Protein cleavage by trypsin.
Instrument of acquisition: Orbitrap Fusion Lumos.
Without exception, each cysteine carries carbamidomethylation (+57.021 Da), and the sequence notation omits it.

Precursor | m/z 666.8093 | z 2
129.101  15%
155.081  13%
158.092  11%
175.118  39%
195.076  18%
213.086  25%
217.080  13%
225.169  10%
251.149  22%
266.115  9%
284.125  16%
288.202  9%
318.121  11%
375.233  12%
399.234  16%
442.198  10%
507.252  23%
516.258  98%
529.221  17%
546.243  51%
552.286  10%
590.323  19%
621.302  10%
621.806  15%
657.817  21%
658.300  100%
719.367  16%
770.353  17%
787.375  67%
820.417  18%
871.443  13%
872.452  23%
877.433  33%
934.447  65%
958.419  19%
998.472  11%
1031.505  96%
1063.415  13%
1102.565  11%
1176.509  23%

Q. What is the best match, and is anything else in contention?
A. RLECVEPNCR
Probability correct: 99%

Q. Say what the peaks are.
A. 158.092 y1-NH3+ | 175.118 y1+ | 318.121 y2-NH3+ | 399.234 b3+ | 529.221 y4-NH3+ | 546.243 y4+ | 658.300 precursor-NH3++ | 770.353 b6-NH3+ | 787.375 b6+ | 998.472 b8+ | 1176.509 y9+

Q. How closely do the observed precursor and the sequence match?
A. Expected m/z 666.8110; deviation -2.5 ppm.

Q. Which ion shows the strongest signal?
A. m/z: 658.300 | Ion: precursor-NH3++ | Description: the whole peptide after loss of ammonia

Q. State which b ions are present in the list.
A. b3, b6 and b8.

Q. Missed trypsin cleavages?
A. Missed sites: 1, after R1.